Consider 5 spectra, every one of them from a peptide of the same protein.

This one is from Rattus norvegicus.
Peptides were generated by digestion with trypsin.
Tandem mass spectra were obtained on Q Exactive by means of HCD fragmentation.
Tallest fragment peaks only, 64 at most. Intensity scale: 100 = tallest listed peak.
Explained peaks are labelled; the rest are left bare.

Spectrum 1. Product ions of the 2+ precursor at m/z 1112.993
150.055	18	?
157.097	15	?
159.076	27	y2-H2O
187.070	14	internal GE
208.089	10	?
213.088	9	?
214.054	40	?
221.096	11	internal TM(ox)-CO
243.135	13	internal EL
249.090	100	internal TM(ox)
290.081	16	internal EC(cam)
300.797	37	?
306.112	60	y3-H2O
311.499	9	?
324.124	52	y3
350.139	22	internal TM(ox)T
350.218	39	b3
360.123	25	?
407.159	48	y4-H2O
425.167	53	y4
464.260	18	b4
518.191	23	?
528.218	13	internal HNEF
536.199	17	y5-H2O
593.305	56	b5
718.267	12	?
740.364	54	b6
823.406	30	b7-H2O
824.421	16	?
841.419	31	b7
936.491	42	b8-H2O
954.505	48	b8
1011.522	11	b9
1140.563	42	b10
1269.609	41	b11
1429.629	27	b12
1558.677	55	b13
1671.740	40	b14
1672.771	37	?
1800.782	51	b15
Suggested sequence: VIHNEFTLGEEC(cam)ELETM(ox)TG
Confidence in the match: very strong

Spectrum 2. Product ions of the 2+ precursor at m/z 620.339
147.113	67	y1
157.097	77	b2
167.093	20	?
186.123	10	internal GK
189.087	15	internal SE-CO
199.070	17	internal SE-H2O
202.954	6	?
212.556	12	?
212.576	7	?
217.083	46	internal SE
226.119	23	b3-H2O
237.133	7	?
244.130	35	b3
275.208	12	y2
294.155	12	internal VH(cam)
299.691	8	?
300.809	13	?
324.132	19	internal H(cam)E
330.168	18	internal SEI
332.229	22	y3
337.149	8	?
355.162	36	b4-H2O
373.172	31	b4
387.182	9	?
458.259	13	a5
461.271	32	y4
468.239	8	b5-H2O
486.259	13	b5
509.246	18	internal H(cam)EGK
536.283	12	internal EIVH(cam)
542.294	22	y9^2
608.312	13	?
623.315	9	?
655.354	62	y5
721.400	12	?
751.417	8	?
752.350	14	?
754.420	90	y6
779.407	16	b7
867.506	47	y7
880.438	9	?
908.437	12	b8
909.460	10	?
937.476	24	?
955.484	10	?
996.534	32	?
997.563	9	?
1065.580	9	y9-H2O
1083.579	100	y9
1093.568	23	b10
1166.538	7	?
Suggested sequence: GVSEIVH(cam)EGKK
Confidence in the match: strong

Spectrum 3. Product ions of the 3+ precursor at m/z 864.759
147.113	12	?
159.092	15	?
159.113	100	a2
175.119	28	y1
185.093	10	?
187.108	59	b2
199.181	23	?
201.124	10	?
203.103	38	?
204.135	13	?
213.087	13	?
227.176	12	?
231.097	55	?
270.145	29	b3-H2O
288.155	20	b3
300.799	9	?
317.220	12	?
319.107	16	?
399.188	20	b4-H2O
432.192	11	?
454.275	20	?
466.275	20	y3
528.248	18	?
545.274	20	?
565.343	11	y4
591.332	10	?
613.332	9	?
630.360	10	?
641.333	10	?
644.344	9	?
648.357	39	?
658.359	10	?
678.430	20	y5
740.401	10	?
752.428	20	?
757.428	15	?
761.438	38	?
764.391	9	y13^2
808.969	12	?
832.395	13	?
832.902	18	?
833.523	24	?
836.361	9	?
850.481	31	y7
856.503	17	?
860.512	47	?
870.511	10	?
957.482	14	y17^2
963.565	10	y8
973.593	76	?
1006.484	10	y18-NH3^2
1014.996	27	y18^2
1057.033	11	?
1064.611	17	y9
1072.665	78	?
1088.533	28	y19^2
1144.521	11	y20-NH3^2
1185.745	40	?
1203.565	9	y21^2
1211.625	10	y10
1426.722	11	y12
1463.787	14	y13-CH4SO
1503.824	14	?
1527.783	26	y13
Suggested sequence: SVTEFN(deam)GDTITNTM(ox)TLGDIVYKR
Confidence in the match: very strong

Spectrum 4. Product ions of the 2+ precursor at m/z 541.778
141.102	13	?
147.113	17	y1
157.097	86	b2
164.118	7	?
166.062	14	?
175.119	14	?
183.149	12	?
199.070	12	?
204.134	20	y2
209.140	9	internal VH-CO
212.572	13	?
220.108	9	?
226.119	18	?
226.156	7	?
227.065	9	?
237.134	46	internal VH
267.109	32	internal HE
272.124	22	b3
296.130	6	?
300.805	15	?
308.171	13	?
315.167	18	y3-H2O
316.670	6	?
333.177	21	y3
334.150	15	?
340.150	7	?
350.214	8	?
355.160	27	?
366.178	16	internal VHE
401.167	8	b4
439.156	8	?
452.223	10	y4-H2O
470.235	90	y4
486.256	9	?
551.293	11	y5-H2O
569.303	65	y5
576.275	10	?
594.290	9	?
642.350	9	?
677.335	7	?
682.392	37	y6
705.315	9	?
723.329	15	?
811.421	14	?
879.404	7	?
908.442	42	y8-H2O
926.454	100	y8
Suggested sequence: GVS(fo)EIVHEGK
Confidence in the match: strong

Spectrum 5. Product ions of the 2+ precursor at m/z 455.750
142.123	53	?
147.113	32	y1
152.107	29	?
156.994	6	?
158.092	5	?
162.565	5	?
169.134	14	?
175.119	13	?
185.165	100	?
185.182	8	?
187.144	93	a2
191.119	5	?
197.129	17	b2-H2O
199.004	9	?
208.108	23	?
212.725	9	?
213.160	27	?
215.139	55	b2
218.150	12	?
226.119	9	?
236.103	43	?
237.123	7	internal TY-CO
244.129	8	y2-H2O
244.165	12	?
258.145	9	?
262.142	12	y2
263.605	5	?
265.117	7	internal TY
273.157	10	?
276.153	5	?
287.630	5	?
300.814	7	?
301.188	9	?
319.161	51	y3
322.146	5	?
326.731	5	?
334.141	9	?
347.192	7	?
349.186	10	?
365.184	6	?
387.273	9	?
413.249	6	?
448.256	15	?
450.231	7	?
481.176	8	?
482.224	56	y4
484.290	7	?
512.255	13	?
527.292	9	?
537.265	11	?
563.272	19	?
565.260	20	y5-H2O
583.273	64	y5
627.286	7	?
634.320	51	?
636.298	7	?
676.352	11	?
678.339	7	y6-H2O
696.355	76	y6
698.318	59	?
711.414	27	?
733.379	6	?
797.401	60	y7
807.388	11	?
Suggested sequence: LTITYGS(fo)K
Confidence in the match: strong

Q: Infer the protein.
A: Fatty acid-binding protein, liver (Fabp1, P02692).

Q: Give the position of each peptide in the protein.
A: GVSEIVHEGK (37-46), GVSEIVHEGKK (37-47), LTITYGSK (50-57), VIHNEFTLGEECELETMTG (58-76), SVTEFNGDTITNTMTLGDIVYKR (100-122).

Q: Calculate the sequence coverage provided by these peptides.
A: 61 of 127 residues (48%).